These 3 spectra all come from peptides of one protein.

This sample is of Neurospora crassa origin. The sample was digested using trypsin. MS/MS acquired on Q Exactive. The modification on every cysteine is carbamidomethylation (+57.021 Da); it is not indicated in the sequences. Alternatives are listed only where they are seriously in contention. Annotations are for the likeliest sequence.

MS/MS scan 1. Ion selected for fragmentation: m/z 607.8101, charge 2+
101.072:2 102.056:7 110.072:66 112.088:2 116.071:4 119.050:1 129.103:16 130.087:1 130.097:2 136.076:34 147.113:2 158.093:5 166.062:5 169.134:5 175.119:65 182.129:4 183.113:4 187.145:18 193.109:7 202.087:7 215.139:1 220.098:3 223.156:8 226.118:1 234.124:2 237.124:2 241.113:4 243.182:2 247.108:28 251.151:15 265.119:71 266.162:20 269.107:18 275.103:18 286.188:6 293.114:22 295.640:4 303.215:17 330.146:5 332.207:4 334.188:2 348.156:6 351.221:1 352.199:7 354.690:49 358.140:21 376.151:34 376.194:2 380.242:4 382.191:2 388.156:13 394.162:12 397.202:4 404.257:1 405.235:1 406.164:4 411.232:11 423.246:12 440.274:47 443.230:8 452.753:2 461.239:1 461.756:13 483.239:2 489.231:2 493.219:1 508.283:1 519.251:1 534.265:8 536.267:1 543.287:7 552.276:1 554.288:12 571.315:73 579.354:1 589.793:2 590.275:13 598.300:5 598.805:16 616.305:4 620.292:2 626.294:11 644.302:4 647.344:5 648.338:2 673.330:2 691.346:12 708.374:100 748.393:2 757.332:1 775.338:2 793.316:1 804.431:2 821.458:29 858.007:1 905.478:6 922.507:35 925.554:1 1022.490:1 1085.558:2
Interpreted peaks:
- 175.119: y1 +R
- 303.215: y2 +K
- 440.274: y3 +H
- 571.315: y4 +M
- 708.374: y5 +H
- 354.690: y5++
- 821.458: y6 +I
- 411.232: y6++
- 922.507: y7 +T
- 461.756: y7++
- 543.287: y8++ +Y
- 293.114: b2 +EY
- 394.162: b3 +T
- 644.302: b5 +IH
- 775.338: b6 +M
- 158.093: y1-NH3
- 286.188: y2-NH3
- 423.246: y3-NH3
- 554.288: y4-NH3
- 691.346: y5-NH3
- 804.431: y6-NH3
- 905.478: y7-NH3
- 452.753: y7-H2O++
- 275.103: b2-H2O
- 376.151: b3-H2O
- 489.231: b4-H2O
- 626.294: b5-H2O
- 757.332: b6-H2O
- 1022.490: b8-H2O
- 102.056: a1
- 265.119: a2
- 598.805: prec-H2O++
- 187.145: internal TI-CO
- 215.139: internal TI
- 223.156: internal IH-CO
- 241.113: internal HM-CO
- 251.151: internal IH
- 266.162: internal HK
- 269.107: internal HM
- 334.188: internal TIH-H2O
- 352.199: internal TIH
- 382.191: internal IHM
- 397.202: internal MHK
- 406.164: internal HMH
- 483.239: internal TIHM
- 519.251: internal IHMH
- 534.265: internal HMHK
- 110.072: Imm-H
- 112.088: Imm-R-NH3
- 136.076: Imm-Y
Peptide: EYTIHMHKR (0.99)

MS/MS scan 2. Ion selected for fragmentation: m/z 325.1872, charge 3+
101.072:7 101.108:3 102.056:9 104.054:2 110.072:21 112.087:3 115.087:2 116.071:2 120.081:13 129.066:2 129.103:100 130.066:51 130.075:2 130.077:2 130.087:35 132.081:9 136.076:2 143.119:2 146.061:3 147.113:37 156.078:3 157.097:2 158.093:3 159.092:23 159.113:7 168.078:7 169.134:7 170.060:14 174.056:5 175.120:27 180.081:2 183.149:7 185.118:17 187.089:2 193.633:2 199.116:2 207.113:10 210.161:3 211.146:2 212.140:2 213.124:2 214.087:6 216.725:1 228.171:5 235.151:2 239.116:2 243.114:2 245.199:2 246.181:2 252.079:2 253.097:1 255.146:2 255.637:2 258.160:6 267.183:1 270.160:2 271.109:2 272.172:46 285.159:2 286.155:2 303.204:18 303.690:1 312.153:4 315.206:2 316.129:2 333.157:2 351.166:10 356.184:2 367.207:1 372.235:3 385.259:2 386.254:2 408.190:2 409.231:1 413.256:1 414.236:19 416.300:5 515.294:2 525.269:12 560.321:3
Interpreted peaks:
- 147.113: y1 +K
- 246.181: y2 +V
- 303.204: y3 +G
- 228.171: b2 +KV
- 129.103: y1-H2O
- 130.087: y1-NH3
- 414.236: y4-NH3
- 210.161: b2-H2O
- 211.146: b2-NH3
- 199.116: b3-NH3++
- 101.108: a1
- 386.254: a3
- 101.072: Imm-Q
- 102.056: Imm-E
- 159.092: Imm-W
Peptide: KVWEQGVK (0.85)

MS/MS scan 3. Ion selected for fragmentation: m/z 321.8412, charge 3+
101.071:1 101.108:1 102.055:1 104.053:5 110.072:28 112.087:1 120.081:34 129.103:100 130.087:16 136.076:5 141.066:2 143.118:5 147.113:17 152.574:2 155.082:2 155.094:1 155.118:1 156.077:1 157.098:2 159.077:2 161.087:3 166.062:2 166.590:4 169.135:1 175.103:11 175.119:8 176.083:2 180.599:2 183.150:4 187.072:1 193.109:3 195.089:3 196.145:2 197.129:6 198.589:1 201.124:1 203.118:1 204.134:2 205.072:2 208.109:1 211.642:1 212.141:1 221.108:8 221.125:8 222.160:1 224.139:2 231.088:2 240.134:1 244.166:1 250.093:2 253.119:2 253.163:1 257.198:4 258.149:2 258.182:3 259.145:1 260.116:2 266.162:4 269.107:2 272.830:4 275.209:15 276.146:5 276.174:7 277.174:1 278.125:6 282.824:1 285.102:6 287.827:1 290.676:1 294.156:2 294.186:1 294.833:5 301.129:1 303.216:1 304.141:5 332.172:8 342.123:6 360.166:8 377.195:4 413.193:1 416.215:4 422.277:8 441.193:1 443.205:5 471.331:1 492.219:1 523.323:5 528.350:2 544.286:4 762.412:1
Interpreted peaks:
- 147.113: y1 +K
- 275.209: y2 +K
- 422.277: y3 +F
- 211.642: y3++
- 523.323: y4 +T
- 272.830: y7+++ +HGV
- 285.102: b2 +M(ox)H
- 342.123: b3 +G
- 441.193: b4 +V
- 129.103: y1-H2O
- 130.087: y1-NH3
- 257.198: y2-H2O
- 258.182: y2-NH3
- 253.163: y4-H2O++
- 278.125: b3-CH4SO
- 377.195: b4-CH4SO
- 294.156: internal HGV
- 101.108: Imm-K
- 104.053: Imm-M
- 110.072: Imm-H
- 120.081: Imm-F
Peptide: M(ox)HGVTFKK (0.99)

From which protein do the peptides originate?
60s ribosomal protein (NCU08344, Q7RW15).

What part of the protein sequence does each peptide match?
EYTIHMHKR (22-30), MHGVTFKK (31-38), KVWEQGVK (69-76).

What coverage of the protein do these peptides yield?
Of 122 residues, they cover 25 (20%).